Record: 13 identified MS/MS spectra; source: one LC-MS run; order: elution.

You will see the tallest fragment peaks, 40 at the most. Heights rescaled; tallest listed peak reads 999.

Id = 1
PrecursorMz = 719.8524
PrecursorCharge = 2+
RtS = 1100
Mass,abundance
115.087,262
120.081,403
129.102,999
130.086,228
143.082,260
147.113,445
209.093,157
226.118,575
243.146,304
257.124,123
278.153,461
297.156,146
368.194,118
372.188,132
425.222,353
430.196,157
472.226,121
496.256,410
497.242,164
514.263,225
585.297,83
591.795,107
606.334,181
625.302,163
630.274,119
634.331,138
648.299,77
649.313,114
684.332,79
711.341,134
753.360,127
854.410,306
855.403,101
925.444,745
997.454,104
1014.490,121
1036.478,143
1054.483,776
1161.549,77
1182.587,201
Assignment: AANKEATQEAFMK
Certainty: 0.99
Theoretical neutral mass: 1437.6922 Da | Cleavages seen: 12 of 12 | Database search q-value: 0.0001 | Protein match: Fructose-bisphosphate aldolase B (ALDOB, P05062)
Labelled peaks:
a2: 115.087
imm F: 120.081
y1-H2O: 129.102
y1-NH3: 130.086
b2: 143.082
y1: 147.113
internal NK: 243.146
b3: 257.124
y2: 278.153
b4-NH3: 368.194
internal NKE: 372.188
y3: 425.222
internal EATQ: 430.196
b9^2: 472.226
y4: 496.256
b5-NH3: 497.242
b5: 514.263
b6: 585.297
y10^2: 591.795
y5: 625.302
y12^2: 684.332
precursor-NH3^2: 711.341
y6: 753.360
y7: 854.410
y8: 925.444
b10-NH3: 997.454
b10: 1014.490
y9-H2O: 1036.478
y9: 1054.483
b11: 1161.549
y10: 1182.587

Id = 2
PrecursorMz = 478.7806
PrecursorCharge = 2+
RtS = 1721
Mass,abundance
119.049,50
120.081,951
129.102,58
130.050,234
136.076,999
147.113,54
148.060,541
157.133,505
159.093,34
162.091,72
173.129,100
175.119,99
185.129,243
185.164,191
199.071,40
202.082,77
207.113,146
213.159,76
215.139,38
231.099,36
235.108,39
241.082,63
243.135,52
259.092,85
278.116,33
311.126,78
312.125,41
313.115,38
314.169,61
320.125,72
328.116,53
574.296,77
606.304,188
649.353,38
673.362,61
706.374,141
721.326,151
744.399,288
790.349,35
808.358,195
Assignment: VIAVNEVGR
Certainty: 0.90
Theoretical neutral mass: 955.5451 Da | Cleavages seen: 4 of 8 | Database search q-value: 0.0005 | Protein match: Neural cell adhesion molecule L1-like protein (CHL1, O00533)
Labelled peaks:
y1: 175.119
a2: 185.164
b2: 213.159
y5: 574.296
y6: 673.362
y7: 744.399

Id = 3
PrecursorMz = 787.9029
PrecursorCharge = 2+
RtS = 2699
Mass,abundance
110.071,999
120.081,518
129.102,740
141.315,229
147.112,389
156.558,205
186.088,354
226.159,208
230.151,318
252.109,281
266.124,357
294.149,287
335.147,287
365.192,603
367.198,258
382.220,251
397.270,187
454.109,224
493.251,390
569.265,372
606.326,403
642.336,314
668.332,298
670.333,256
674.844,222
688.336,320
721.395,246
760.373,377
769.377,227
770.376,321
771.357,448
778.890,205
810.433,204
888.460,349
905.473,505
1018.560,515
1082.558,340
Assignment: LNHQLEGLTFQM[Oxidation]K
Certainty: 0.99
Theoretical neutral mass: 1573.7923 Da | Cleavages seen: 7 of 12 | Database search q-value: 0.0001 | Protein match: Apolipoprotein A-IV (APOA4, P06727)
Labelled peaks:
imm H: 110.071
imm F: 120.081
y1-H2O: 129.102
y1: 147.112
y2-CH4SO: 230.151
internal NH: 252.109
internal HQ: 266.124
y2: 294.149
b3: 365.192
b4: 493.251
y4: 569.265
b5: 606.326
y5: 670.333
precursor-H2O^2: 778.890
b8-NH3: 888.460
b8: 905.473
y9-CH4SO: 1018.560
y9: 1082.558

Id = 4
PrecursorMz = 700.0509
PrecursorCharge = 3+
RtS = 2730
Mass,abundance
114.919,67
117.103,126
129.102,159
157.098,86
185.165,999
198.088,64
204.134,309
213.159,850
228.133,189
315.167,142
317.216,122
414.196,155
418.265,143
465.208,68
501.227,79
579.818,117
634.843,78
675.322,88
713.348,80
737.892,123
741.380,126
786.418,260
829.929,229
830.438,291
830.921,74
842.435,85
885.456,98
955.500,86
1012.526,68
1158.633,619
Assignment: VLVQSPSTQPAEKDTVTIGK
Certainty: 0.90
Theoretical neutral mass: 2097.1317 Da | Cleavages seen: 8 of 19 | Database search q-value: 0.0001 | Protein match: Matrix-remodeling-associated protein 5 (MXRA5, Q9NR99)
Labelled peaks:
y1-H2O: 129.102
a2: 185.165
y2: 204.134
b2: 213.159
internal VQ: 228.133
internal VQS: 315.167
y3: 317.216
internal PSTQ: 414.196
y4: 418.265
y11^2: 579.818
y12-H2O^2: 634.843
y14^2: 737.892
y15^2: 786.418
y16^2: 829.929
y16^2 isotope: 830.438
y17-NH3^2: 885.456
y11: 1158.633

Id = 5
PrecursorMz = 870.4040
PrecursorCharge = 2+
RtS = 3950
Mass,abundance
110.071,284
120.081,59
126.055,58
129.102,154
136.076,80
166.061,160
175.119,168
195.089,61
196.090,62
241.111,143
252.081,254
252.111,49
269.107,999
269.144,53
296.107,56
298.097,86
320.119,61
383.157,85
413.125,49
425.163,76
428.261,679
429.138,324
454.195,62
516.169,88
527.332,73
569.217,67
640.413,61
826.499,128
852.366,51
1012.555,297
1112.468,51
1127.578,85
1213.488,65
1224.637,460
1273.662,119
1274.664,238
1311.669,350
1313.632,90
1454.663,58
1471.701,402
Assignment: MHC[Carbamidomethyl]SPDGEWLVPVGR
Certainty: 0.99
Theoretical neutral mass: 1738.7919 Da | Cleavages seen: 10 of 14 | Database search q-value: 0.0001 | Protein match: Ephrin type-A receptor 1 (EPHA1, P21709)
Labelled peaks:
imm H: 110.071
y1: 175.119
a2: 241.111
b2: 269.107
internal HC[Carbamidomethyl]: 298.097
y4: 428.261
b3: 429.138
b4: 516.169
y5: 527.332
y6: 640.413
y7: 826.499
y9: 1012.555
y10: 1127.578
b10: 1213.488
y11: 1224.637
y12: 1311.669
y13-NH3: 1454.663
y13: 1471.701

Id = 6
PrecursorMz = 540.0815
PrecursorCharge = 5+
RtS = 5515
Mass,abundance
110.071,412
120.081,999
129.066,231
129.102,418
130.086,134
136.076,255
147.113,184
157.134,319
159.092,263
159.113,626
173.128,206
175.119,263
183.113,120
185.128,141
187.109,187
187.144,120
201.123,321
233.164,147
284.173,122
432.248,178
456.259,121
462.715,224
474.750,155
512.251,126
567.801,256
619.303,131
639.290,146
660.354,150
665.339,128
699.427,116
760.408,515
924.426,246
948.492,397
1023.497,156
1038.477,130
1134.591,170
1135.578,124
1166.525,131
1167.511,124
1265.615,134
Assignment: GANPGFHEAIGDVLALSVSTPEHLHK
Certainty: 0.90
Theoretical neutral mass: 2695.3718 Da | Cleavages seen: 7 of 25 | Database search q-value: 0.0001 | Protein match: Angiotensin-converting enzyme (ACE, P12821)
Labelled peaks:
imm H: 110.071
imm F: 120.081
b2: 129.066
y1-H2O: 129.102
y1-NH3: 130.086
y1: 147.113
internal AI-CO: 157.134
internal SV-CO: 159.113
internal LS-CO: 173.128
internal LS-H2O: 183.113
internal AI: 185.128
internal SV: 187.109
internal LS: 201.123
y2: 284.173
y8^2: 474.750
y10^2: 567.801
internal PGFHEA: 639.290
y6: 760.408
y8: 948.492
y10: 1134.591
b12: 1166.525

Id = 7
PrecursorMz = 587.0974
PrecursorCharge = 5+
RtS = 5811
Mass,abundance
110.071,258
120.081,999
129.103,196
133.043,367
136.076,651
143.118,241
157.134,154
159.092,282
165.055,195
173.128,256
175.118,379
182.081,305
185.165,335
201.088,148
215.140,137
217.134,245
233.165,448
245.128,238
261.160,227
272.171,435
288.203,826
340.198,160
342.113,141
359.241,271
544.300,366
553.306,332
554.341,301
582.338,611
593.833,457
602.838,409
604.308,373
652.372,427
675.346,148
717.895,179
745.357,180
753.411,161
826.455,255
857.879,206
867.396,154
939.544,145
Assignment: GTRPGIPFLFLEASDRDEPGTANSDLR
Certainty: 0.90
Theoretical neutral mass: 2930.4522 Da | Cleavages seen: 8 of 26 | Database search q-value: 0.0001 | Protein match: Cadherin-16 (CDH16, O75309)
Labelled peaks:
imm F: 120.081
y1: 175.118
y2: 288.203
b7^2: 340.198
a6: 554.341
b6: 582.338
y5: 604.308
y6: 675.346
b8: 826.455
y16-H2O^2: 857.879
b9: 939.544

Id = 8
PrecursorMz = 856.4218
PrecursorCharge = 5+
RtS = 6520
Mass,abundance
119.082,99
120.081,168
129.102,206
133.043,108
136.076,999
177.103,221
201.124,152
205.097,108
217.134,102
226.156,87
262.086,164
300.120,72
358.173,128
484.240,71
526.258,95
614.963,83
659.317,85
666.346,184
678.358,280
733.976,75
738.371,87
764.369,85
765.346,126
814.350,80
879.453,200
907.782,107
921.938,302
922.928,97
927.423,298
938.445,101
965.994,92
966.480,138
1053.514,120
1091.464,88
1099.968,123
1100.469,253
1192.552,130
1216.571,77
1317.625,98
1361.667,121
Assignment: TC[Carbamidomethyl]PKPDDLPFSTVVPLKTFYEPGEEITYSC[Carbamidomethyl]KPGYVSR
Certainty: 0.90
Theoretical neutral mass: 4277.0701 Da | Cleavages seen: 11 of 36 | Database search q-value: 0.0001 | Protein match: Beta-2-glycoprotein 1 (APOH, P02749)
Labelled peaks:
imm F: 120.081
imm C(cam): 133.043
imm Y: 136.076
internal TV: 201.124
internal PK: 226.156
b2: 262.086
y16^3: 614.963
y11^2: 659.317
b18^3: 666.346
y6: 678.358
b7: 814.350
y23^3: 907.782
y16^2: 921.938
b8: 927.423
y8: 966.480
y9: 1053.514
y10: 1216.571
y11: 1317.625

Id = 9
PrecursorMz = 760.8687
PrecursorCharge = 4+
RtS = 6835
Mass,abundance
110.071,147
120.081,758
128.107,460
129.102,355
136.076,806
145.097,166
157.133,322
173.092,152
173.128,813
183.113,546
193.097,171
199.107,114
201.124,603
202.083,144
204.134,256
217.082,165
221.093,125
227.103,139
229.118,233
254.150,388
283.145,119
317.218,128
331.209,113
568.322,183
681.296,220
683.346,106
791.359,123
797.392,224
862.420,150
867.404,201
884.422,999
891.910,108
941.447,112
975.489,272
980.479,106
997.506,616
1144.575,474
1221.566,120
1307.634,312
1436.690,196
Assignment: VTAIDDKDFGLNSEVEYFISNDNHLGK
Certainty: 0.90
Theoretical neutral mass: 3039.4462 Da | Cleavages seen: 11 of 26 | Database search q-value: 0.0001 | Protein match: Protocadherin Fat 4 (FAT4, Q6V0I7)
Labelled peaks:
imm H: 110.071
imm F: 120.081
y1-H2O: 129.102
imm Y: 136.076
internal TA-CO: 145.097
internal TA: 173.092
a2: 173.128
b2-H2O: 183.113
b2: 201.124
internal NS: 202.083
y2: 204.134
internal SE: 217.082
internal ID: 229.118
b3-H2O: 254.150
y3: 317.218
y5: 568.322
y6: 683.346
y7: 797.392
y8: 884.422
y9-NH3: 980.479
y9: 997.506
y10: 1144.575
y11: 1307.634
y12: 1436.690

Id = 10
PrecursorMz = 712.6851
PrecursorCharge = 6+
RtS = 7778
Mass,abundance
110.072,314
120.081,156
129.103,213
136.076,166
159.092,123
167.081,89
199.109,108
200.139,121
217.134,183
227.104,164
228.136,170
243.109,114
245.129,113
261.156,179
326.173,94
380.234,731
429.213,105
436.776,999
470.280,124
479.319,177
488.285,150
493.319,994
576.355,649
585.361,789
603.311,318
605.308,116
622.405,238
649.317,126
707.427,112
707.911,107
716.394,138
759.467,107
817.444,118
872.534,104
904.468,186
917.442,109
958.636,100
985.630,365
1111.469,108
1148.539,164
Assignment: RGVPVLHLIPSPFPEVWHTMDDNEENLDESTIDNLNK
Certainty: 0.90
Theoretical neutral mass: 4270.0641 Da | Cleavages seen: 13 of 36 | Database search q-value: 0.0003 | Protein match: Glutaminyl-peptide cyclotransferase (QPCT, Q16769)
Labelled peaks:
imm H: 110.072
imm F: 120.081
y1-H2O: 129.103
imm W: 159.092
internal PE-CO: 199.109
internal NL-CO: 200.139
internal PF-CO: 217.134
internal PE: 227.104
internal NL: 228.136
internal PF: 245.129
y2: 261.156
internal PEV: 326.173
b7^2: 380.234
internal PSPF: 429.213
b8^2: 436.776
y4: 488.285
b9^2: 493.319
b11-H2O^2: 576.355
b11^2: 585.361
y5: 603.311
b6: 622.405
b13^2: 707.427
y6: 716.394
b7: 759.467
y7: 817.444
y8: 904.468
b9: 985.630
y10: 1148.539

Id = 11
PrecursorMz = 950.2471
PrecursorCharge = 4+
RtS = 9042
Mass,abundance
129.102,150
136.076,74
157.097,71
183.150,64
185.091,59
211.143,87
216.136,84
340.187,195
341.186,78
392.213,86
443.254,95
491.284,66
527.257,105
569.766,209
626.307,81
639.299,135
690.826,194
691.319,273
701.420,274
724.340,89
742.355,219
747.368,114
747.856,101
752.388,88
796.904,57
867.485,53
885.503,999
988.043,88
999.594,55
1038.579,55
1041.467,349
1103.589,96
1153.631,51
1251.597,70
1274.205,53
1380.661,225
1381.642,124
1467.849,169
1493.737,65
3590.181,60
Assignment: SPVGWSQPSDPLELVMTGAYSKPTLSALPSPLVTSGK
Certainty: 0.90
Theoretical neutral mass: 3796.9597 Da | Cleavages seen: 14 of 36 | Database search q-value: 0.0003 | Protein match: Leukocyte immunoglobulin-like receptor subfamily B member 4 (LILRB4, Q8NHJ6)
Labelled peaks:
y1-H2O: 129.102
imm Y: 136.076
a2: 157.097
internal PL-CO: 183.150
b2: 185.091
internal PL: 211.143
internal SK: 216.136
internal PLE: 340.187
b4: 341.186
y4: 392.213
y9^2: 443.254
y5: 491.284
b5: 527.257
internal PSDPLE: 639.299
y7: 701.420
b7-H2O: 724.340
b7: 742.355
y9-H2O: 867.485
y9: 885.503
b10: 1041.467
y22^2: 1103.589
b12: 1251.597
y25^2: 1274.205
b13: 1380.661
y15: 1467.849
b14: 1493.737

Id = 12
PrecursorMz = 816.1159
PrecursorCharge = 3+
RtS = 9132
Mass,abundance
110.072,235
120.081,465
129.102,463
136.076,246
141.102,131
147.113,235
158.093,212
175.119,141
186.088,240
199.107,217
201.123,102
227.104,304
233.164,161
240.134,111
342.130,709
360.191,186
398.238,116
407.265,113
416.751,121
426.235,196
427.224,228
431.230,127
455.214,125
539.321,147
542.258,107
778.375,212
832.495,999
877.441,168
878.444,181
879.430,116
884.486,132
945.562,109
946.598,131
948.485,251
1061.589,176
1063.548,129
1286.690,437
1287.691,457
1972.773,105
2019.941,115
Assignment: FIQEPYVALVPEDIPAGSIIFK
Certainty: 0.90
Theoretical neutral mass: 2445.3195 Da | Cleavages seen: 8 of 21 | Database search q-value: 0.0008 | Protein match: Cadherin-related family member 1 (CDHR1, Q96JP9)
Labelled peaks:
imm F: 120.081
y1-H2O: 129.102
imm Y: 136.076
y1: 147.113
a2: 233.164
internal PED: 342.130
internal PYV: 360.191
y3: 407.265
y8^2: 416.751
internal PAGSI: 426.235
internal PYVA: 431.230
internal PEDI: 455.214
internal PAGSII: 539.321
b6: 778.375
y8: 832.495
b7: 877.441
b7 isotope: 878.444
y9: 945.562
b8: 948.485
y12: 1286.690
y12 isotope: 1287.691

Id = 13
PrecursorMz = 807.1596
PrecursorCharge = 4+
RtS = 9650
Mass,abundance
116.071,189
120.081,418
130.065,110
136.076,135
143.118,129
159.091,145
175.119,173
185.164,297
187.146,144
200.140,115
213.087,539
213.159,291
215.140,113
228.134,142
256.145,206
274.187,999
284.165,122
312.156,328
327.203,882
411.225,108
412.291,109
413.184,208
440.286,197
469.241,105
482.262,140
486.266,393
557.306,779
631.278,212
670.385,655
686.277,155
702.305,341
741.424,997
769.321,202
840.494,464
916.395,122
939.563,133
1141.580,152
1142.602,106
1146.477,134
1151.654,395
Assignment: VINLPLDSM[Oxidation]AAPWETGDTFPDVVAIAPDVR
Certainty: 0.90
Theoretical neutral mass: 3224.6064 Da | Cleavages seen: 11 of 29 | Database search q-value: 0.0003 | Protein match: N-acetylmuramoyl-L-alanine amidase (PGLYRP2, Q96PD5)
Labelled peaks:
imm F: 120.081
imm W: 159.091
y1: 175.119
a2: 185.164
internal IN-CO: 200.140
internal PD: 213.087
b2: 213.159
internal IN: 228.134
y2: 274.187
internal PDV: 312.156
b3: 327.203
internal PDVV: 411.225
a4: 412.291
internal PWE: 413.184
b4: 440.286
y4-NH3: 469.241
internal PDVVA: 482.262
y4: 486.266
y5: 557.306
internal PLDSM[Oxidation]A: 631.278
y6: 670.385
internal PWETGD: 686.277
y7: 741.424
y8: 840.494
y9: 939.563

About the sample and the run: Taxon: Homo sapiens. The sample: material: urine; method: Orbitrap Exploris 480, FAIMS 3 compensation voltages, 180 min gradient. Proteolysis: trypsin. Fragmentation type: HCD.